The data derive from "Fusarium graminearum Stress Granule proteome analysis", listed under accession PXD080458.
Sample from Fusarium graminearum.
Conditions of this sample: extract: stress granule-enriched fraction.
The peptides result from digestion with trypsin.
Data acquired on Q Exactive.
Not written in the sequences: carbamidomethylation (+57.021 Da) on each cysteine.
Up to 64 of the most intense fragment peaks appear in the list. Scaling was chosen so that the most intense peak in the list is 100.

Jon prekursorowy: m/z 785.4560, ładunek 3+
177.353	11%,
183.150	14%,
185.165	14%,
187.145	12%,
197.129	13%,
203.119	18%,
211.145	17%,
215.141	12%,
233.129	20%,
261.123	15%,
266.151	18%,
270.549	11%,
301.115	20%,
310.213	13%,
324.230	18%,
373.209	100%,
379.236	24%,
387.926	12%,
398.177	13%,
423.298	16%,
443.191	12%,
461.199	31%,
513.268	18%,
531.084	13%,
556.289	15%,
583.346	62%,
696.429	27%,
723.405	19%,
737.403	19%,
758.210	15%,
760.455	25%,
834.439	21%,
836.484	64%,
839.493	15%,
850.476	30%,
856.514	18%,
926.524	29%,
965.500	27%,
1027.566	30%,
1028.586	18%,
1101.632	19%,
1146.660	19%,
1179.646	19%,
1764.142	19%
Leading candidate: VLGQDPLIPPALLTSE[+14.0157]IPLPEK
Confidence: 40%
Peaks accounted for: internal PL-CO (183.150), a2 (185.165), internal LT-CO (187.145), internal LT-H2O (197.129), internal PL (211.145), internal LT (215.141), internal PPA (266.151), internal GQD (301.115), internal PLI (324.230), y3 (373.209), internal IPPA (379.236), b5 (513.268), y5 (583.346), y6 (696.429), b7 (723.405), b8 (836.484), y7 (839.493), y8 (926.524), y9 (1027.566), b11 (1101.632)